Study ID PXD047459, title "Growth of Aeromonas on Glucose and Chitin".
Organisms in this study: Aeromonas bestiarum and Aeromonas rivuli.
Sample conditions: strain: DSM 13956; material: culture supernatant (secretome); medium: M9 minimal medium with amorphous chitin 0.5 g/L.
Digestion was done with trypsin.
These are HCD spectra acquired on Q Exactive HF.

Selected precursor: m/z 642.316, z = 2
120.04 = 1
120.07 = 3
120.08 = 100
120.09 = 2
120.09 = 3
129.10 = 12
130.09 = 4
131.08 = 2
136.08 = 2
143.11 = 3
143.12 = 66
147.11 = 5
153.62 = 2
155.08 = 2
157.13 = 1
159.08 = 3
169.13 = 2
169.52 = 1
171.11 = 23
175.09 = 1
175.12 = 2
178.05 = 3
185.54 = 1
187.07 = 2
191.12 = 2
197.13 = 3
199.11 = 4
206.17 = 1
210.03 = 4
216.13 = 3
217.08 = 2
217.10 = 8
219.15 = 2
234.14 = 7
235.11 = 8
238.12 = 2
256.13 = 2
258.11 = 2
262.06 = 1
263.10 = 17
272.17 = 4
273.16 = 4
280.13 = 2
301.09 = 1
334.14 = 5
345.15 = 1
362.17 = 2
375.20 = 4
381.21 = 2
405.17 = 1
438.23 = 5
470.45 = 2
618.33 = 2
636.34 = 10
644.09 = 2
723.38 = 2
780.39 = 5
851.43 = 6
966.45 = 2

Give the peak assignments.
120.08: imm F | 129.10: y1-H2O | 130.09: y1-NH3 | 131.08: int(TG-CO) | 143.12: a2 | 147.11: y1 | 159.08: int(TG) | 171.11: b2 | 187.07: int(DA) | 199.11: int(PT) | 216.13: y2-H2O | 217.10: int(FS-H2O) | 234.14: y2 | 235.11: int(FS) | 238.12: int(PTG-H2O) | 256.13: int(PTG) | 263.10: int(FD) | 334.14: int(FDA) | 362.17: int(VFD) | 381.21: y3 | 438.23: y4 | 618.33: y6-H2O | 636.34: y6 | 780.39: y8 | 851.43: y9 | 966.45: y10

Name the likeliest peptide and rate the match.
AVFDAGSPTGFSK 0.99